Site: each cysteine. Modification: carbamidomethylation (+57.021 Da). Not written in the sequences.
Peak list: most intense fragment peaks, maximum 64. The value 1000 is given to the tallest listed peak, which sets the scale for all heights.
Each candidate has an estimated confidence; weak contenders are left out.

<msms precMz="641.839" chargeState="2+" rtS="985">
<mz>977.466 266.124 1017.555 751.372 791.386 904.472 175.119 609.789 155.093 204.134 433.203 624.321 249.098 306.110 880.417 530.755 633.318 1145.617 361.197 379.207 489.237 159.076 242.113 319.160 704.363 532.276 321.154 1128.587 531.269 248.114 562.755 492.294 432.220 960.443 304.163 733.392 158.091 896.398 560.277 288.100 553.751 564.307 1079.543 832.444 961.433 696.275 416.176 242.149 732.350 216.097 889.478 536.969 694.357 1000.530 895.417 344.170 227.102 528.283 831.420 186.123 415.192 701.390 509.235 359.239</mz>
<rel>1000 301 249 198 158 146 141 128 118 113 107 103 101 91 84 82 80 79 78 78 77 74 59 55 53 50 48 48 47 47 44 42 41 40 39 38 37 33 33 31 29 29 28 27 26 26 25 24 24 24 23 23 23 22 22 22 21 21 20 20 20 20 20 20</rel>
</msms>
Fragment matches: y2+ +GK = 204.134, y3+ +D = 319.160, y4+ +N = 433.203, y5+ +V = 532.276, y6+ +T = 633.318, y7+ +A = 704.363, y8+ +S = 791.386, y9+ +I = 904.472, y10+ +L = 1017.555, y11+ +Q = 1145.617, b2+ +HQ = 266.124, b3+ +L = 379.207, b4+ +I = 492.294, b10+ = 1079.543, y2-H2O+ = 186.123, y4-H2O+ = 415.192, y4-NH3+ = 416.176, y7-NH3++ = 344.170, y10-NH3+ = 1000.530, y11-NH3+ = 1128.587, y11-H2O++ = 564.307, b2-H2O+ = 248.114, b2-NH3+ = 249.098, b3-H2O+ = 361.197, b7-H2O+ = 733.392, b10-H2O++ = 531.269, b11-NH3++ = 560.277, internal QL = 242.149
Assignment: HQLISATVNDGK (confidence 99%)
Modified residues: none
Matched intensity: 42%
Bond coverage: 10 of 11
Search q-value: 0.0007
Likely co-fragmented peptide: SAM(ox)PEGYVQER, 2+, precursor 641.79. Ions: b2+ = 159.076, y1+ = 175.119, y2+ = 304.163, b3+ = 306.110, y3+ = 432.220, y6+ = 751.372, y7+ = 880.417, y8+ = 977.466

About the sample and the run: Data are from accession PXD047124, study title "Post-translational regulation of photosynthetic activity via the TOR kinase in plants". Species sampled: Nicotiana benthamiana. Sample details: material: leaf; treatment: biotin labelling; time: 30 min; extract: streptavidin enrichment of biotinylated proteins. The proteins had been digested by trypsin. The mass spectrometer used was Q Exactive, with HCD as the fragmentation method.